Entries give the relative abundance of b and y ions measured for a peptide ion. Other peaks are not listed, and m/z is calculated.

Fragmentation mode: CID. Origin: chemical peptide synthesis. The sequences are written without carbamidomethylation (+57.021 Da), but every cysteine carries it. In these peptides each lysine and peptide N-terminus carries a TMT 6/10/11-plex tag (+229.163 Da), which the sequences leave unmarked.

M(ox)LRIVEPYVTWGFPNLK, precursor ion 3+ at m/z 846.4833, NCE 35
350.731	9	y4(2+)
376.276	12	y1
377.206	3	b1
424.266	5	y5(2+)
489.360	9	y2
490.290	3	b2
494.297	5	b6(2+)
542.823	2	b7(2+)
545.816	3	y7(2+)
603.403	9	y3
624.355	9	b8(2+)
673.889	22	b9(2+)
700.456	100	y4
724.413	29	b10(2+)
759.475	3	b4
775.932	5	y11(2+)
817.452	23	b11(2+)
858.543	3	b5
889.988	2	y13(2+)
904.545	40	y6
919.497	69	b13(2+)
968.024	3	b14(2+)
987.586	8	b6
1025.045	5	b15(2+)
1081.587	8	b16(2+)
1090.625	11	y7
1191.672	15	y8
1247.702	3	b8
1346.770	6	b9
1447.818	5	b10
1837.987	3	b13

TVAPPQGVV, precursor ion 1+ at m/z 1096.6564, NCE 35
331.218	3	b1
402.235	2	y4
430.286	13	b2
499.287	5	y5
501.323	34	b3
596.340	100	y6
598.376	5	b4
667.377	13	y7
823.488	16	b6
880.509	13	b7
979.577	47	b8

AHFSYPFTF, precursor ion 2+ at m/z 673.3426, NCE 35
267.134	6	y2
301.207	2	b1
414.202	1	y3
418.219	7	b5(2+)
438.266	5	b2
466.745	6	b6(2+)
511.255	45	y4
540.279	35	b7(2+)
585.335	10	b3
590.803	68	b8(2+)
761.350	1	y6
835.430	100	b5
908.419	1	y7
1079.551	7	b7

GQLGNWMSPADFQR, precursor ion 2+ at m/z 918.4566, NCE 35
287.192	4	b1
303.178	1	y2
415.250	19	b2
450.246	68	y3
476.221	2	y8(2+)
528.334	11	b3
565.273	6	y4
585.356	8	b4
636.310	2	y5
699.399	25	b5
733.363	37	y6
775.364	3	y13(2+)
820.395	36	y7
885.478	49	b6
951.435	25	y8
1016.518	48	b7
1103.551	57	b8
1137.515	20	y9
1251.557	10	y10
1271.640	8	b10
1308.579	32	y11
1386.667	100	b11
1421.663	18	y12
1533.736	9	b12
1549.722	3	y13
1661.794	11	b13

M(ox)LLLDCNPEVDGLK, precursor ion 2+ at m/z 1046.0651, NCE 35
376.276	27	y1
377.206	9	b1
490.290	9	b2
546.381	100	y3
603.374	18	b3
661.408	18	y4
716.458	9	b4
760.477	9	y5
831.485	45	b5
986.572	45	y7
991.515	18	b6
1100.615	9	y8
1105.558	18	b7
1260.646	55	y9
1375.672	27	y10
1488.757	18	y11
1545.749	36	b11
1601.841	9	y12
1715.855	18	b13

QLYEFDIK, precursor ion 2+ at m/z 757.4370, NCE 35
358.229	20	b1
376.276	16	y1
471.313	18	b2
489.360	93	y2
604.387	10	y3
634.376	15	b3
751.455	11	y4
763.419	9	b4
880.498	14	y5
910.487	7	b5
1025.514	100	b6
1043.561	25	y6
1138.598	11	b7
1156.645	27	y7

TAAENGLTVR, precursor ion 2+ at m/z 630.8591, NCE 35
274.187	7	y2
330.195	5	y6(2+)
331.218	40	b1
375.235	9	y3
402.255	39	b2
473.292	46	b3
488.319	6	y4
545.341	22	y5
602.335	98	b4
659.383	100	y6
716.378	30	b5
773.399	62	b6
788.426	28	y7
859.463	58	y8
886.483	66	b7
930.500	84	y9
987.531	50	b8
1086.599	34	b9